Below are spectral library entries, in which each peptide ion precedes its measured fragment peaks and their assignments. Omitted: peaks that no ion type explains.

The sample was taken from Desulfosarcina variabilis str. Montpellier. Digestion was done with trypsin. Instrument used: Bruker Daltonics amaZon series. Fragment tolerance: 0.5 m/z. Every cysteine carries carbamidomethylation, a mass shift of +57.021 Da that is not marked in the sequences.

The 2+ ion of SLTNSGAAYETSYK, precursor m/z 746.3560
310.21   3.1 <y2>
397.18   16.2 <y3>
486.28   4.6 <b5-17>
498.29   24.0 <y4>
503.29   8.3 <b5>
542.34   4.9 <b6-18>
560.20   6.9 <b6>
613.33   6.8 <b7-18>
614.32   9.4 <b7-17>
627.32   21.9 <y5>
631.29   2.5 <b7>
646.24   91.8 <y12^2>
684.30   21.1 <b8-18>
702.32   13.7 <b8>
737.57   100.0 <precursor-18^2>
790.41   38.0 <y6>
847.51   10.9 <b9-18>
861.47   32.2 <y7>
865.55   8.1 <b9>
932.51   11.8 <y8>
977.46   12.7 <b10-17>
989.54   21.9 <y9>
994.50   4.1 <b10>
1076.60   17.5 <y10>
1095.57   12.1 <b11>
1164.46   3.4 <b12-18>
1165.41   2.0 <b12-18 isotope>
1190.63   4.8 <y11>
1191.68   2.0 <y11 isotope>
1327.70   2.2 <b13-18>
1328.63   2.4 <b13-17>
1345.71   2.1 <b13>
Probability correct: 0.99